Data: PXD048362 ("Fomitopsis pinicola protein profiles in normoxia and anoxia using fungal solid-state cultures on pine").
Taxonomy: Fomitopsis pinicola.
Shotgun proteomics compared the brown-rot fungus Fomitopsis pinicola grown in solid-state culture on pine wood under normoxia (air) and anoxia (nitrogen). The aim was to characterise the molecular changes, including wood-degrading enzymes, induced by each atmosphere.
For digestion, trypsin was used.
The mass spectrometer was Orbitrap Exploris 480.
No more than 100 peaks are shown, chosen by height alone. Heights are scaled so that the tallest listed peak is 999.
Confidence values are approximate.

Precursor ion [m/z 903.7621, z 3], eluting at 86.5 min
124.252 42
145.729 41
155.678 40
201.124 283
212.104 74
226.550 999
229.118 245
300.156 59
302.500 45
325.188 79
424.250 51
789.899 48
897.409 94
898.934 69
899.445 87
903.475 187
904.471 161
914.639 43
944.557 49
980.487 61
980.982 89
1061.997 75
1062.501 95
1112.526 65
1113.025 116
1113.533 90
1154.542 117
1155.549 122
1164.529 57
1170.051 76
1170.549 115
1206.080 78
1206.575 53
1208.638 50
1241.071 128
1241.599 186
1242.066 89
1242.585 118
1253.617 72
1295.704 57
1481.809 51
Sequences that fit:
- DIAADTYYLEYDTERAGTFEPLR, 0.90
Modifications: none; Elemental formula: C121H177N29O42; Calculated mass: 2708.2606 Da; Explained intensity: 34%; Cleavages seen: 7 of 22; Protein match: Cobalamin-independent methionine synthase MetE C-terminal/archaeal domain-containing protein (FOMPIDRAFT_1024052, S8FE31); Precursor neutral mass: 2708.264 Da; Order taken from the database: D1-I2, L9-R23
Annotation: a2+ (201.124), b2+ (229.118), b3+ (300.156), y15++ (898.934), y16++ (980.487), y16++ M+1 (980.982), y17++ (1061.997), y17++ M+1 (1062.501), y18++ (1112.526), y18++ M+1 (1113.025), y18++ M+2 (1113.533), y19++ (1170.051), y19++ M+1 (1170.549), y21++ (1241.071)